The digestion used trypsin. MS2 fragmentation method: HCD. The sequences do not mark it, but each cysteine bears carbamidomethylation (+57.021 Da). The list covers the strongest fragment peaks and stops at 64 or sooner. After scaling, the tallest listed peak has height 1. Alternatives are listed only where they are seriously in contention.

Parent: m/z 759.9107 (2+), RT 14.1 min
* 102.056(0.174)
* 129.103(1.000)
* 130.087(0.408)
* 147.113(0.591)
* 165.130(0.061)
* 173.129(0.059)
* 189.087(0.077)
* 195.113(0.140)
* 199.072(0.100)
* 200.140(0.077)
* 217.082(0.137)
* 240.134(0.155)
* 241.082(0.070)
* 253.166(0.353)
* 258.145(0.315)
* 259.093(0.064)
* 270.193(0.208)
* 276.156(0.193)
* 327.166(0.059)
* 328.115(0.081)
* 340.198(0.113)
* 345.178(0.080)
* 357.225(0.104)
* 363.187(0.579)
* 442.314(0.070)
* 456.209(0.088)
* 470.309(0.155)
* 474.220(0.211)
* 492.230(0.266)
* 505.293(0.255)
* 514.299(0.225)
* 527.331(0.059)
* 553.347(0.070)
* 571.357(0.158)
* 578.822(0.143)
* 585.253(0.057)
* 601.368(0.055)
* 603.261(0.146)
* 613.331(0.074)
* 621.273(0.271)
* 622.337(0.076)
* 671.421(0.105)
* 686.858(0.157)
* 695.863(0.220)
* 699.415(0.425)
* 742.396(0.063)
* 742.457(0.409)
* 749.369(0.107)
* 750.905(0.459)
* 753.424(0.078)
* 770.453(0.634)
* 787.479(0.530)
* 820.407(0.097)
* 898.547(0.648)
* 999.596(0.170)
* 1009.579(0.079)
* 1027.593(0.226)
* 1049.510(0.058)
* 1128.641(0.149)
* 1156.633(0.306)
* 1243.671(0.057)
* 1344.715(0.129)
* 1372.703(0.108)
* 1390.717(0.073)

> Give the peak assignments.
y1 +K at 147.113, y2 +E at 276.156, y3 +S at 363.187, y4 +E at 492.230, y5 +E at 621.273, y6 +K at 749.369, y7 +A at 820.407, y9 +TQ at 1049.510, b2 +LR at 270.193, b3 +S at 357.225, b4 +L at 470.309, b5 +T at 571.357, b6 +Q at 699.415, b7 +A at 770.453, b8 +K at 898.547, b9 +E at 1027.593, b9++ at 514.299, b10 +E at 1156.633, b10++ at 578.822, b11 +S at 1243.671, b11++ at 622.337, b12 +E at 1372.703, b12++ at 686.858, y1-H2O at 129.103, y1-NH3 at 130.087, y2-H2O at 258.145, y3-H2O at 345.178, y4-H2O at 474.220, y5-H2O at 603.261, b2-NH3 at 253.166, b3-NH3 at 340.198, b5-H2O at 553.347, b7-NH3 at 753.424, b9-H2O at 1009.579, b9-H2O++ at 505.293, b11-H2O++ at 613.331, a4 at 442.314, a6 at 671.421, a7 at 742.457, a9 at 999.596, a10 at 1128.641, a12 at 1344.715, precursor-H2O++ at 750.905, int. ES-CO at 189.087, int. ES-H2O at 199.072, int. AK at 200.140, int. ES at 217.082, int. EE-H2O at 241.082, int. EE at 259.093, imm. E at 102.056

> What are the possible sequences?
LRSLTQAKEESEK
Confidence: 99%

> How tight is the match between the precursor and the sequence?
Calculated m/z: 759.9097; error: +1.3 ppm.

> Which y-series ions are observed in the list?
y1, y2, y3, y4, y5, y6, y7 and y9.

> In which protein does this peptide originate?
Ribosome-binding protein 1 (Rrbp1, Q99PL5), residues 1242 to 1254.

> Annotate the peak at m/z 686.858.
m/z 686.858, ion b12++, the first 12 residues (LRSLTQAKEESE), charge 2+.